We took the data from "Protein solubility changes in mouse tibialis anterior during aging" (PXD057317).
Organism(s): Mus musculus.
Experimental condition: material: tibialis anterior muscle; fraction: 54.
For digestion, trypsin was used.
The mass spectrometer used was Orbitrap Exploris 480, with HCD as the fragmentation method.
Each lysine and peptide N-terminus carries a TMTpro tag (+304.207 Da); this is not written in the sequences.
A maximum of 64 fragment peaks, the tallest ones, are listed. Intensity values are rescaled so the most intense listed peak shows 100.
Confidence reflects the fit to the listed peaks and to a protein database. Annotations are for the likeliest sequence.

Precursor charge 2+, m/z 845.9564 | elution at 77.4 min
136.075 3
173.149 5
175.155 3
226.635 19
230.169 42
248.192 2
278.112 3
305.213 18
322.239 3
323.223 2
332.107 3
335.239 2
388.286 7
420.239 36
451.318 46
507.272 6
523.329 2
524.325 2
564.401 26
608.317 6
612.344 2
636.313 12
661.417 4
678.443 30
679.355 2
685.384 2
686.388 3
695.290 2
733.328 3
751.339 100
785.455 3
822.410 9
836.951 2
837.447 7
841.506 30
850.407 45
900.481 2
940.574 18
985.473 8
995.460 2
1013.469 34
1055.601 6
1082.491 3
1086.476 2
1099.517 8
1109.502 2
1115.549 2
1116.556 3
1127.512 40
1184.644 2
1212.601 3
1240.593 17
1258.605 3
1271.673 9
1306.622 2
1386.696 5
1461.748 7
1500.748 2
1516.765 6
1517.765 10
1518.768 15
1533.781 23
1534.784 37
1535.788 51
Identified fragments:
y1 451.32
y2 564.40
y3 678.44
y4 841.51
y5 940.57
y6 1055.60
y7 1184.64
y8 1271.67
b1 420.24
b2 507.27
b3 636.31
b4 751.34
b5 850.41
b6 1013.47
b7 1127.51
b8 1240.59
y3-NH3 661.42
b4-H2O 733.33
b6-H2O 995.46
b7-H2O 1109.50
a3 608.32
a5 822.41
a6 985.47
a7 1099.52
a8 1212.60
p-H2O(2+) 836.95
p-NH3(2+) 837.45
int YN 278.11
int SED 332.11
imm Y 136.08
whole tag 305.21
Leading candidate: DSEDVYNLK [confident]
Elemental formula: C62[13C]14H121N13[15N]4O25
Theoretical neutral mass: 1689.9071 Da
Cleavages seen: 8 of 8
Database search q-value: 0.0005
From protein: Carboxymethylenebutenolidase homolog (Cmbl, Q8R1G2)
Precursor neutral mass: 1689.898 Da
Stretches of unproven order: none